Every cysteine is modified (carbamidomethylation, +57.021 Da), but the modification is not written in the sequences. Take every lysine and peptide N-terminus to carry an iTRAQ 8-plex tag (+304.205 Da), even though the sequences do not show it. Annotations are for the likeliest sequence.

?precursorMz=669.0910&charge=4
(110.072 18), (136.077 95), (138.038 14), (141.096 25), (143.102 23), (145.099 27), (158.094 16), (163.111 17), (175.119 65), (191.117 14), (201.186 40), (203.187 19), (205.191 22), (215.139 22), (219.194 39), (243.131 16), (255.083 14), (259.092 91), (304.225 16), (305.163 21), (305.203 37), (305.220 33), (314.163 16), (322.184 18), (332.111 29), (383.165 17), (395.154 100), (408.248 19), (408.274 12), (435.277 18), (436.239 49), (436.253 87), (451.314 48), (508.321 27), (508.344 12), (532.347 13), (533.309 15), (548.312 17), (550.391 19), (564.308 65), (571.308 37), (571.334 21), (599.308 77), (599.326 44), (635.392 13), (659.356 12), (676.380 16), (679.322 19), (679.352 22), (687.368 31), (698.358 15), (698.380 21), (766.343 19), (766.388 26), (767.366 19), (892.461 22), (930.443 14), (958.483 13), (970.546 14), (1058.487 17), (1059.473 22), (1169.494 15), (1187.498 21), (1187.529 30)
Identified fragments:
mz,ion
175.119,y1 +R
322.184,y2 +F
435.277,y3 +I
564.308,y4 +E
679.352,y5 +D
1058.487,y8 +EYS
1187.529,y9 +E
436.253,b1 +M
599.308,b2 +Y
698.380,b3 +V
158.094,y1-NH3
305.163,y2-NH3
1169.494,y9-H2O
332.111,int. SDE
136.077,imm(Y)
Possible identities: {"MYVQDKIEEYSDEIFR": "secure, 99%"}
Molecular formula: C106[13C]14H185N27[15N]2O37S; Monoisotopic mass: 2672.3617 Da; Precursor error: -10.0 ppm; Cleavages seen: 10 of 15; Protein match: Ferredoxin--NADP reductase, chloroplastic (Ahy_Scaffold6g107842, A0A444WPH6); Residues: 309-324; Observed mass: 2672.335 Da; Residues the ladder does not order: Q4-I7, E9-S11

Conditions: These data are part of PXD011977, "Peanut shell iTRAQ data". The sample was sourced from Arachis hypogaea. Recorded for this sample: run type: fraction series; material: shell; extract: high-pH reversed-phase peptide fraction; itraq channels: mixed treatment conditions. Proteins were digested with trypsin. Instrument: TripleTOF 5600.